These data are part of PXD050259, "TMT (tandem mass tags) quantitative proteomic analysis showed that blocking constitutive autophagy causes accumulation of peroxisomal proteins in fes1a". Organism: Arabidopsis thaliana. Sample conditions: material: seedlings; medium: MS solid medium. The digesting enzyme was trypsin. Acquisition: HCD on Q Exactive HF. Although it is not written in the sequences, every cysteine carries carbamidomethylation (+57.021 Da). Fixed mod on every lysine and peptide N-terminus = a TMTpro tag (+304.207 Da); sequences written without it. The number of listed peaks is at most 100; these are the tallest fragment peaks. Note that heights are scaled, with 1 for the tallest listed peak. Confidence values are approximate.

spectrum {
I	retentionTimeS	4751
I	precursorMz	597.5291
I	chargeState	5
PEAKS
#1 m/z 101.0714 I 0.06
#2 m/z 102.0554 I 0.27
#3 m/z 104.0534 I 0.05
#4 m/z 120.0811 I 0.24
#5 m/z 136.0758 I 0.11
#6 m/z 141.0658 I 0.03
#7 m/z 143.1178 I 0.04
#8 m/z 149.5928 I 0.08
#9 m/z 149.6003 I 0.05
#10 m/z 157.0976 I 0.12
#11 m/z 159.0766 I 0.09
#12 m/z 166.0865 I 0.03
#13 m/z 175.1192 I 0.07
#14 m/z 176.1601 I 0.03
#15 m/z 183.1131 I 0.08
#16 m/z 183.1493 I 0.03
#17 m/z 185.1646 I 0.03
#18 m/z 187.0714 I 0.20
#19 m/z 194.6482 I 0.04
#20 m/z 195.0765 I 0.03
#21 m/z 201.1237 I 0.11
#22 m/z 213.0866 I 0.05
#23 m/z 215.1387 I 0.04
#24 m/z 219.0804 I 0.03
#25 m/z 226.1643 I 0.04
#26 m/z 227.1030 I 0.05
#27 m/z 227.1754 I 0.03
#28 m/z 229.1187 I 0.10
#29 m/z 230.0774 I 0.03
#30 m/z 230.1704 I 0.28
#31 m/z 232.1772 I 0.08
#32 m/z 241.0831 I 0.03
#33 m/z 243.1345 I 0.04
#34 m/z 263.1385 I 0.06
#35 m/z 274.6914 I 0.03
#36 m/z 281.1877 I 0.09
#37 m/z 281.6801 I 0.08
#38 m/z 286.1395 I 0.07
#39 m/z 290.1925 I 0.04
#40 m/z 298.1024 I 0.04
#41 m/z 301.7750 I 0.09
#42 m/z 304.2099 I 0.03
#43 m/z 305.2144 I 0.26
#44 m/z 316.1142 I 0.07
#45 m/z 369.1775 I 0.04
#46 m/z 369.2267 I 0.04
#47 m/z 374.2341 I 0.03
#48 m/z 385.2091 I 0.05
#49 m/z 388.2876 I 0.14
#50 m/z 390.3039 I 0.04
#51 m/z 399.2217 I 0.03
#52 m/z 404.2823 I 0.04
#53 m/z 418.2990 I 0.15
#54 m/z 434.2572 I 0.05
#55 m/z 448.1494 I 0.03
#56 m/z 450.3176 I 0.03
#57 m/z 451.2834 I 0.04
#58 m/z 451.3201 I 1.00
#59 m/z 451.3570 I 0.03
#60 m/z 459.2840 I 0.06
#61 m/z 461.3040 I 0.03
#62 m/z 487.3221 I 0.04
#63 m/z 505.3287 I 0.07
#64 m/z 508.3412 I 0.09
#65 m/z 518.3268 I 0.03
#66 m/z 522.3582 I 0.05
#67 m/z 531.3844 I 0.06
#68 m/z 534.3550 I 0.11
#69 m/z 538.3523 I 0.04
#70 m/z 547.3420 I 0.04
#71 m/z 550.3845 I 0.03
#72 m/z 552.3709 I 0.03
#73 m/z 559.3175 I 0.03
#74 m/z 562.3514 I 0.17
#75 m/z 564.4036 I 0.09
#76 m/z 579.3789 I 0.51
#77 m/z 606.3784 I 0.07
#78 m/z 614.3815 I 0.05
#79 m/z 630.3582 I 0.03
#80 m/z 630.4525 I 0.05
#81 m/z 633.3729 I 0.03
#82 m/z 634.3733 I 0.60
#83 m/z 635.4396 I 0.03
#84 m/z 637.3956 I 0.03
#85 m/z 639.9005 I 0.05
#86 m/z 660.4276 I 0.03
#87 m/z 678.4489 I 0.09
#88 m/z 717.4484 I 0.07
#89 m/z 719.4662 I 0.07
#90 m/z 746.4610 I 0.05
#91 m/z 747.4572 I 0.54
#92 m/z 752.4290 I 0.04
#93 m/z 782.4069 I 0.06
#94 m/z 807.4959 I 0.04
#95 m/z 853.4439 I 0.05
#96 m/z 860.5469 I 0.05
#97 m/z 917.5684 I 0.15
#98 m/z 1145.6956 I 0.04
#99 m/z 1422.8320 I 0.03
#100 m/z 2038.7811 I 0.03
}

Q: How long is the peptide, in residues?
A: 22 residues in total.

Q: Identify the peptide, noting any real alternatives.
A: LSELLGVEVVM[+15.9949]ANDSIGEEVQK (99%)

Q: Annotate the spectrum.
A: Q immonium at 101.0714; E immonium at 102.0554; M immonium at 104.0534; int(GV) at 157.0976; int(GE-CO) at 159.0766; int(SI-H2O) at 183.1131; int(GE) at 187.0714; int(SI) at 201.1237; int(EL-CO) at 215.1387; int(M[+15.9949]A) at 219.0804; y1++ at 226.1643; int(LL) at 227.1754; int(VE) at 229.1187; int(ND) at 230.0774; int(EL) at 243.1345; y2-NH3++ at 281.6801; int(GVE) at 286.1395; y2++ at 290.1925; int(GEE-H2O) at 298.1024; cleaved tag at 305.2144; int(GEE) at 316.1142; int(GVEV) at 385.2091; a1 at 390.3039; int(LGVE) at 399.2217; b1 at 418.2990; int(M[+15.9949]AND) at 448.1494; y1 at 451.3201; b2-H2O at 487.3221; b2 at 505.3287; y2-NH3 at 562.3514; y2 at 579.3789; a3 at 606.3784; b3 at 634.3733; y3 at 678.4489; a4 at 719.4662; b4 at 747.4572; y4 at 807.4959; b5 at 860.5469; b6 at 917.5684

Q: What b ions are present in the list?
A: b1, b2, b3, b4, b5 and b6.

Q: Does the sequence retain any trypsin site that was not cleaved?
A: No missed sites.

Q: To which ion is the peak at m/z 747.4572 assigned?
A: It is b4 at m/z 747.4572: the first 4 residues (LSEL), charge 1+.